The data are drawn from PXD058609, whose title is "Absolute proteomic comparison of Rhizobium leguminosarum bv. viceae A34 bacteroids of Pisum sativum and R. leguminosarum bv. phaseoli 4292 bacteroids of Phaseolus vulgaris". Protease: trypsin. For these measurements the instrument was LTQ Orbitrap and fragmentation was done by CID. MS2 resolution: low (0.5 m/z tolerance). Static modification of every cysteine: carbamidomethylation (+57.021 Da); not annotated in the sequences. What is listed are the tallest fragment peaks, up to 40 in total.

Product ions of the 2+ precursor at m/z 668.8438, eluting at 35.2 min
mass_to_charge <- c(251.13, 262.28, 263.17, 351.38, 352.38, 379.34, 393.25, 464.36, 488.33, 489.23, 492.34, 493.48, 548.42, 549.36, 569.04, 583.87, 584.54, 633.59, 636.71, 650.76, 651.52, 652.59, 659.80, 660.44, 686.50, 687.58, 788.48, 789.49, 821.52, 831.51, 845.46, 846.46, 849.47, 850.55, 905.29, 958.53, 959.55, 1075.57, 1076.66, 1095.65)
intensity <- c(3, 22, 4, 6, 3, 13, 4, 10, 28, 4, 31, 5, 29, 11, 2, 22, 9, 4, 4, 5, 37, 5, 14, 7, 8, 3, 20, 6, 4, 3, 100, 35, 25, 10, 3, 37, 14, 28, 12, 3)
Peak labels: y2 +SR = 262.28, y4 +PE = 488.33, y5 +Y = 651.52, y6 +H = 788.48, y7 +G = 845.46, y8 +I = 958.53, y9 +H = 1095.65, y9^2 = 548.42, y10^2 +A = 583.87, y11^2 +V = 633.59, b4 = 379.34, b5 +I = 492.34, b7 +GH = 686.50, b8 +Y = 849.47, b10 +PE = 1075.57, b8-18 = 831.51, a4 = 351.38, a5 = 464.36, a8 = 821.52, precursor-18^2 = 659.80, y4 13C = 489.23, b5 13C = 493.48, y5 13C = 652.59, b7 13C = 687.58, y6 13C = 789.49, y7 13C = 846.46, b8 13C = 850.55, y8 13C = 959.55, b10 13C = 1076.66
ID: AVAHIGHYPESR, probability 50%; AVAHLGHYPESR, probability 50%